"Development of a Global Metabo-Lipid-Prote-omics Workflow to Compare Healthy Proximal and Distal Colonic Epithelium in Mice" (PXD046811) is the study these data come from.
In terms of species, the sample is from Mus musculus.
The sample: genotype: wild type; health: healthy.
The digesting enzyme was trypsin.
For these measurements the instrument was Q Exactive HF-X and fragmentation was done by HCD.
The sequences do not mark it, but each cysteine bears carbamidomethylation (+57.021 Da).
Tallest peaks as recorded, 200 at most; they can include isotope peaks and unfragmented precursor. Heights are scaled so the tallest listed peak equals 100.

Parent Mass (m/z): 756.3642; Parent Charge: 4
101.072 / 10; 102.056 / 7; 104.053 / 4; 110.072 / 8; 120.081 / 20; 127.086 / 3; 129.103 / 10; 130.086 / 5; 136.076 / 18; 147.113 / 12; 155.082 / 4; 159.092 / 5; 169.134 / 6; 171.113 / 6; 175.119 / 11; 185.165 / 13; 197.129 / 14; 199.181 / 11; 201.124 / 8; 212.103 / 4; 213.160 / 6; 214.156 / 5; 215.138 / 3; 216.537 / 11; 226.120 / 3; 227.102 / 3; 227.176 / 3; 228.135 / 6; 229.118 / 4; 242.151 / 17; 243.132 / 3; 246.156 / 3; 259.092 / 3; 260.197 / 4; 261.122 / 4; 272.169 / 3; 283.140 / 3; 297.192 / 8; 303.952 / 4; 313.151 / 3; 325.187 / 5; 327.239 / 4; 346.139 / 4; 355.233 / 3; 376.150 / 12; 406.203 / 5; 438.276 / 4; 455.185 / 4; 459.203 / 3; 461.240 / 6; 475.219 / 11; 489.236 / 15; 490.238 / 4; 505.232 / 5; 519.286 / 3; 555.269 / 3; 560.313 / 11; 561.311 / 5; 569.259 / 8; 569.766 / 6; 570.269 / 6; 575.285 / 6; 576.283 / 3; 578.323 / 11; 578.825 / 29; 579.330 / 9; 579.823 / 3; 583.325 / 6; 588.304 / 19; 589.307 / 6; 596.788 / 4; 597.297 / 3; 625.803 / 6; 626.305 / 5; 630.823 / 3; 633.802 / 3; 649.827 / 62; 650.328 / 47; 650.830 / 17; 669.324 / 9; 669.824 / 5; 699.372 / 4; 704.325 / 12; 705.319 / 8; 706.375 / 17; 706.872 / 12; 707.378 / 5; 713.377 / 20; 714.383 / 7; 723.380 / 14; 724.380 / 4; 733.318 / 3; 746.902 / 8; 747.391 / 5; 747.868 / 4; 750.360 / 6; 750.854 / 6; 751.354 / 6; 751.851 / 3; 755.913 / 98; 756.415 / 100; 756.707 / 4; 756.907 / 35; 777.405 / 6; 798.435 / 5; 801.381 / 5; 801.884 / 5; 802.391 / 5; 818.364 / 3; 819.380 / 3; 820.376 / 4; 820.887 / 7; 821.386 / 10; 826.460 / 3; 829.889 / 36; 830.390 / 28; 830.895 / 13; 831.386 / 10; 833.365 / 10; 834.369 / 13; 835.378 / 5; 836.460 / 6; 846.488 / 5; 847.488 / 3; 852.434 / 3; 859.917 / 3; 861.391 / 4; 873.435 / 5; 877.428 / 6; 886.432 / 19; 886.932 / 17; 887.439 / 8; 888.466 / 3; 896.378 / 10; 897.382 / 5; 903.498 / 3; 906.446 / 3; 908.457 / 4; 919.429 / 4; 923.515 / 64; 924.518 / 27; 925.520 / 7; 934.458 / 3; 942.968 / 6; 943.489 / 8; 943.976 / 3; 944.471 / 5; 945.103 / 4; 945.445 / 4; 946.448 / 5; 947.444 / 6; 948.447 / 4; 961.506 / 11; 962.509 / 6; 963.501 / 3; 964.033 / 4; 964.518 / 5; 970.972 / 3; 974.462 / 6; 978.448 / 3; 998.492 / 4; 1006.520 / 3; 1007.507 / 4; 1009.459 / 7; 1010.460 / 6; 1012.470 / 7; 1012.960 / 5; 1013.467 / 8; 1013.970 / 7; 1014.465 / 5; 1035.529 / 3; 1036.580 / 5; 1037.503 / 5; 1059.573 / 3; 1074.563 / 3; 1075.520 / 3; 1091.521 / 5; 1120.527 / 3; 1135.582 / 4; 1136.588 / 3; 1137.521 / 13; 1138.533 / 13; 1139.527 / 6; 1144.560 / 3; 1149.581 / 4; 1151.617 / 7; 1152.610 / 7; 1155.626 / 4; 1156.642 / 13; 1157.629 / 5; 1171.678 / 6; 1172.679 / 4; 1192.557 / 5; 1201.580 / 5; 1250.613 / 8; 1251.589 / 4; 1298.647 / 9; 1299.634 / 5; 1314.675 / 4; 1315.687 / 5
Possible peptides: {"WMHPSQELQIIGTYAQTEMGHGTHLR at M+1": 0.90}
Mods: none | Formula: C132H201N39O39S2 | Cleavages seen: 16 of 25 | Observed mass: 3021.428 Da (M+1 peak)
Fragment matches: 101.072 imm(Q), 102.056 imm(E), 104.053 imm(M), 110.072 imm(H), 136.076 imm(Y), 159.092 imm(W), 175.119 y_1, 313.151 int. PSQ, 355.233 int. LQI, 455.185 b_3, 505.232 b_8++, 569.259 b_9++, 569.766 b_9++ isotope, 570.269 b_9++ 2nd isotope, 583.325 y_5, 625.803 b_10++, 626.305 b_10++ isotope, 633.802 y_11++, 669.324 y_12++, 669.824 y_12++ isotope, 750.854 y_13++, 751.354 y_13++ isotope, 751.851 y_13++ 2nd isotope, 777.405 y_7, 801.381 y_14++, 801.884 y_14++ isotope, 802.391 y_14++ 2nd isotope, 820.887 y_15-H2O++, 821.386 y_15-NH3++, 829.889 y_15++, 830.390 y_15++ isotope, 830.895 y_15++ 2nd isotope, 877.428 y_16-H2O++, 886.432 y_16++, 886.932 y_16++ isotope, 887.439 y_16++ 2nd isotope, 896.378 b_7, 897.382 b_7 isotope, 908.457 y_8, 934.458 y_17-NH3++, 942.968 y_17++, 998.492 y_18-NH3++, 1009.459 b_8, 1010.460 b_8 isotope, 1037.503 y_9, 1120.527 y_10-H2O, 1137.521 b_9, 1138.533 y_10, 1139.527 y_10 isotope, 1250.613 b_10